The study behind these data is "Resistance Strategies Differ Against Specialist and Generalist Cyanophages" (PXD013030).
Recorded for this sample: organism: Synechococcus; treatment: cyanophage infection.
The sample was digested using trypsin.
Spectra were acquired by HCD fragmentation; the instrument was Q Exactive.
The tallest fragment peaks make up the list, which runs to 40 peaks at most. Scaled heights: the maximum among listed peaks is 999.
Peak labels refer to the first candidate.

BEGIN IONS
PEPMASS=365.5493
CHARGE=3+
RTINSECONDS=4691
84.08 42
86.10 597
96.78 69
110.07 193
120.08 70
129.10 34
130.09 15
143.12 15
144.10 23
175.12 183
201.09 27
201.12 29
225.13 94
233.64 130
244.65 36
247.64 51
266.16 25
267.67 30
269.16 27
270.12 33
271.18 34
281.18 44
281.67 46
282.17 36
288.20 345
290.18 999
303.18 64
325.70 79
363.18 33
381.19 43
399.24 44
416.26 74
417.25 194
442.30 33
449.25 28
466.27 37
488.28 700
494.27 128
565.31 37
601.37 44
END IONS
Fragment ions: 84.08 [imm K-NH3], 86.10 [imm L/I], 110.07 [imm H], 175.12 [y1], 201.09 [AE internal], 244.65 [y4(2+)], 247.64 [b4(2+)], 266.16 [b2], 271.18 [y2-NH3], 288.20 [y2], 363.18 [b3-H2O], 381.19 [b3], 399.24 [y3-H2O], 417.25 [y3], 466.27 [a4], 488.28 [y4], 494.27 [b4], 601.37 [y5]
Interpretation: HKDLIAEIR 99%
Elemental formula: C48H83N15O14; Monoisotopic mass: 1093.6244 Da; Matched intensity: 58%; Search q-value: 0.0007; Measured neutral mass: 1093.626 Da; Residues whose order the peaks leave open: H1-K2